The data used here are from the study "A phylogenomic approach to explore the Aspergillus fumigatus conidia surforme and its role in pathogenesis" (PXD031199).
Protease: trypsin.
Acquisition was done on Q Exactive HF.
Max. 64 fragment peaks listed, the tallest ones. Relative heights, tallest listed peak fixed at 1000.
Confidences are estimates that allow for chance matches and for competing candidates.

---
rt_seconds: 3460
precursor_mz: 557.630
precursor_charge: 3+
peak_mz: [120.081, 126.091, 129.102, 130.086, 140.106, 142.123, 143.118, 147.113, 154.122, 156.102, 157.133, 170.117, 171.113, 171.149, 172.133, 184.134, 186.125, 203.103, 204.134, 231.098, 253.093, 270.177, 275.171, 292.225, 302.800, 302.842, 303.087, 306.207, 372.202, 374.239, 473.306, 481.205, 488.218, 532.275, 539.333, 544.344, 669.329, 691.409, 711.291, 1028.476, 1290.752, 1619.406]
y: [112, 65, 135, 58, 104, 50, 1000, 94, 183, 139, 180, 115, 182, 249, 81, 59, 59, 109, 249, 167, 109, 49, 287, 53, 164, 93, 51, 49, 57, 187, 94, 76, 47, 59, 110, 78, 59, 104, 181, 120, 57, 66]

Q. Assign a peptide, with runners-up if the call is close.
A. GITEVEHDVFAVVAGK
Conf.: 99%

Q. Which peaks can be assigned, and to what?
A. 143.118 is a2 | 275.171 is y3 | 204.134 is y2 | 374.239 is y4 | 171.113 is b2 | 231.098 is TE internal | 129.102 is y1-H2O | 120.081 is imm F | 203.103 is TE-CO internal | 253.093 is HD internal | 691.409 is y7 | 473.306 is y5 | 147.113 is y1 | 544.344 is y6 | 481.205 is VEHD internal | 186.125 is y2-H2O | 130.086 is y1-NH3

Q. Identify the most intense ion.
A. m/z 143.118: a2, the first 2 residues (GI), charge 1+, minus CO.